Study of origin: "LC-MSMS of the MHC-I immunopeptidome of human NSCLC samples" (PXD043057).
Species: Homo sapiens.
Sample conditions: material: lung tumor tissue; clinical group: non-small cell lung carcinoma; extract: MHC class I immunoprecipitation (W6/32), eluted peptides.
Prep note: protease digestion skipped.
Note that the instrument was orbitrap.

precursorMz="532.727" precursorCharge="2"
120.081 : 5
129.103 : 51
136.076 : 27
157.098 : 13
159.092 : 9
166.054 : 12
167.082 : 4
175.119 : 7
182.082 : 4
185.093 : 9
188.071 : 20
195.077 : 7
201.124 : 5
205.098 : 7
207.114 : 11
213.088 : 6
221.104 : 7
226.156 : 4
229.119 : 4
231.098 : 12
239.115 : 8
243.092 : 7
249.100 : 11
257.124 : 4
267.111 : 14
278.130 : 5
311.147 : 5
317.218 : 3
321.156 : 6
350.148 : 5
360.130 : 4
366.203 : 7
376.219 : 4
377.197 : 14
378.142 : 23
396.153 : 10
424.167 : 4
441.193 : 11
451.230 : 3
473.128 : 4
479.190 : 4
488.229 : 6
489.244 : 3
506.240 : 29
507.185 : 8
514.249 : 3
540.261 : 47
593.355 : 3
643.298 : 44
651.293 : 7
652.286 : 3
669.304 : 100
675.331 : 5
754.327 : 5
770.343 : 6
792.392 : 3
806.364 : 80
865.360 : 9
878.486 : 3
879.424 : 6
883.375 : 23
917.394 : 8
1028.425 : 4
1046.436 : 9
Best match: EEHEVCRY [99%]
Elemental formula: C44H65N13O16S
Intensity explained: 54%
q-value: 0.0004
Protein match: Antigen peptide transporter 2 (TAP2, Q03519)
Protein positions: 348-355
Species: Homo sapiens
Precursor neutral mass: 1063.439 Da
Peak annotations: imm(Y) 136.076 | y1 182.082 | EV-CO internal 201.124 | EV internal 229.119 | a2 231.098 | EH-CO internal 239.115 | EH-H2O internal 249.100 | EH internal 267.111 | y2-NH3 321.156 | b3-H2O 378.142 | b3 396.153 | y3-NH3 424.167 | y3 441.193 | EVCR internal 488.229 | b4-H2O 507.185 | y4 540.261 | y5-H2O 651.293 | y5 669.304 | y6 806.364 | b7-H2O 865.360 | b7 883.375 | y7-H2O 917.394